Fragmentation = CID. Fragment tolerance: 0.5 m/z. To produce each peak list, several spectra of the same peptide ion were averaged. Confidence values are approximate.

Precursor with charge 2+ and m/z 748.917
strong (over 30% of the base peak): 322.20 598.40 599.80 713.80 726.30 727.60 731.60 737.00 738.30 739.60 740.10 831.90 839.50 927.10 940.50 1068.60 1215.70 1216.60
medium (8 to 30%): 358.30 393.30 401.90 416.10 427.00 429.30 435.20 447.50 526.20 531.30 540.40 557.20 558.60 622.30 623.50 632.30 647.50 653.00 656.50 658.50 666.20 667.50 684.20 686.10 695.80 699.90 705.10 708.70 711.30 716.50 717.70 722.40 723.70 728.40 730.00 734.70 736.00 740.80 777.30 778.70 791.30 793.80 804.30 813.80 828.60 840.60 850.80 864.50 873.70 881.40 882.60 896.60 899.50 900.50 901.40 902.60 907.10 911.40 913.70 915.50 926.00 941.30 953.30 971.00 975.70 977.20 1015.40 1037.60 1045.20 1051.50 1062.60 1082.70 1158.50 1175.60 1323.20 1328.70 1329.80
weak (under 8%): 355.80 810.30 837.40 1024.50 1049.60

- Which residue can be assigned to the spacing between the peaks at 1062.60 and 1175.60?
  A residue mass of 113.08, that of leucine or isoleucine (L/I), matches the observed gap of 113.00.

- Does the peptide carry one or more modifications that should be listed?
  Nope.

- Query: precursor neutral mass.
  Subtract 1.00728 from the m/z and multiply the result by 2: 1495.819 Da.

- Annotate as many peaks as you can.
  y2: 322.20
b4: 429.30
y3: 435.20
b5: 557.20
y4: 598.40
y11^2: 713.80
y5: 726.30
p-H2O^2: 740.10
y6: 839.50
y6 isotope: 840.60
b8: 899.50
b8 isotope: 900.50
y7: 940.50
b9: 1062.60
y8: 1068.60
b10: 1175.60
y9: 1215.70
y9 isotope: 1216.60
y10: 1328.70
y10 isotope: 1329.80

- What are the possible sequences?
  - APLFQTLQYLFR | 0.99

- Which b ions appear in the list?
  b4, b5, b8, b9 and b10.

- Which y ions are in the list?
  y2, y3, y4, y5, y6, y7, y8, y9, y10 and y11.

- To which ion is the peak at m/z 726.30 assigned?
  The peak at m/z 726.30 belongs to y5, i.e. the last 5 residues (QYLFR), charge 1+.